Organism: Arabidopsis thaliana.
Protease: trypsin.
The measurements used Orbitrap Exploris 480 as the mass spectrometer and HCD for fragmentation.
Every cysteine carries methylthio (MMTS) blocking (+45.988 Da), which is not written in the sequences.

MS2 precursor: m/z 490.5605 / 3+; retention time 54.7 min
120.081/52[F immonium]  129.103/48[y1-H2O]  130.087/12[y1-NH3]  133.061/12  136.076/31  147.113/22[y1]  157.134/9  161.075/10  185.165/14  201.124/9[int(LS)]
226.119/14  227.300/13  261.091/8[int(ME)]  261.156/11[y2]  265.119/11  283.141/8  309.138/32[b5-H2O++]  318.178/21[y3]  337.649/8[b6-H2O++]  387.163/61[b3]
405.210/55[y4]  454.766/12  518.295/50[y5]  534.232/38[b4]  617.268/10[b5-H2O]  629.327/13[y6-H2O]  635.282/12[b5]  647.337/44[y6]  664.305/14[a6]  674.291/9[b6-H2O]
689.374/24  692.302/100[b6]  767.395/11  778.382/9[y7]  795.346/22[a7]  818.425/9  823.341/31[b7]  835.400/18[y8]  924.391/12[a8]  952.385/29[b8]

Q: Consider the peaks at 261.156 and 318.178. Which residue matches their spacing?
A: The gap equals 57.022 and corresponds to glycine (G), which has a residue mass of 57.021.

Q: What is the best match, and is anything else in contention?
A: RDDFTGMELSGNK (confident)

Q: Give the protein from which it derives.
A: Bifunctional D-cysteine desulfhydrase/1-aminocyclopropane-1-carboxylate deaminase, mitochondrial (DCD, F4HYF3), residues 81 to 93 (not unique: other genes encoding it, 3).